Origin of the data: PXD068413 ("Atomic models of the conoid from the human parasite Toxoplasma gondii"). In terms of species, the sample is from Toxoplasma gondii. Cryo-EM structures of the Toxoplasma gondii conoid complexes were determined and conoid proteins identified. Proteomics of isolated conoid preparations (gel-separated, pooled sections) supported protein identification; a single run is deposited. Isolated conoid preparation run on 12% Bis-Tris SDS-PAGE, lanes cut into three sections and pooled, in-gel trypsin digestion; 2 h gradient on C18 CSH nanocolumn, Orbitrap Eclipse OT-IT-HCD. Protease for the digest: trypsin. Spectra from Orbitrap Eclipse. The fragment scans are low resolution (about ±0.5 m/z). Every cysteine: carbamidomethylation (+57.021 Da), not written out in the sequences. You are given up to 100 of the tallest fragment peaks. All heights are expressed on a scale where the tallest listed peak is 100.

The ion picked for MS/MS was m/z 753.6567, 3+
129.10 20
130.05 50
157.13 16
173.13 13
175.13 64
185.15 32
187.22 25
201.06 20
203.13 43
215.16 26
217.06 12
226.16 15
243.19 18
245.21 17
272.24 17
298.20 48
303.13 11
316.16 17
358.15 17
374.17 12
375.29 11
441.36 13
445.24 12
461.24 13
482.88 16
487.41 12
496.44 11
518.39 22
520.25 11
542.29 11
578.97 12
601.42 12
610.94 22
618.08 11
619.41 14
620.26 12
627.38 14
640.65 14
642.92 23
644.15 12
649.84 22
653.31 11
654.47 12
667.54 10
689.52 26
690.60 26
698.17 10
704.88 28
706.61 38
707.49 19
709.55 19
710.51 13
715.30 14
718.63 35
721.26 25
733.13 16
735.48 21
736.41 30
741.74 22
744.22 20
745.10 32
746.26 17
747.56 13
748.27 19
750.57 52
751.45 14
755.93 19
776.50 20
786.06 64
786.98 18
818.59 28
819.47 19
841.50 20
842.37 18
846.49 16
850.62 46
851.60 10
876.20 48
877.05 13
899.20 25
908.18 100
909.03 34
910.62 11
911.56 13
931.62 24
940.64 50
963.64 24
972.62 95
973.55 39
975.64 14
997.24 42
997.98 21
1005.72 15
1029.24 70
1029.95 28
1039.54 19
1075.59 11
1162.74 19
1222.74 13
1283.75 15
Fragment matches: y2 +RK 303.13; y4 +SQ 518.39; y5 +T 619.41; y8 +GM(ox)S 910.62; y9 +E 1039.54; y11 +ED 1283.75; y13++ +SE 750.57; y14++ +A 786.06; y15++ +E 850.62; y16++ +D 908.18; y17++ +E 972.62; y18++ +L 1029.24; b2 +TT 203.13; b3 +L 316.16; b4 +E 445.24; b11++ 610.94; y1-H2O 129.10; b2-H2O 185.15; b3-H2O 298.20; b5-H2O 542.29; a2 175.13; y6 or y12++ 706.61
Call: TTLEDEASEEDEGM(ox)STSQRK, 99%
Theoretical neutral mass: 2257.9492 Da | Cleavages seen: 12 of 19 | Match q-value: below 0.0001 | Precursor neutral mass: 2257.948 Da | Order not shown by the fragments: S8-E9, E10-D11, G13-S15, S17-Q18, R19-K20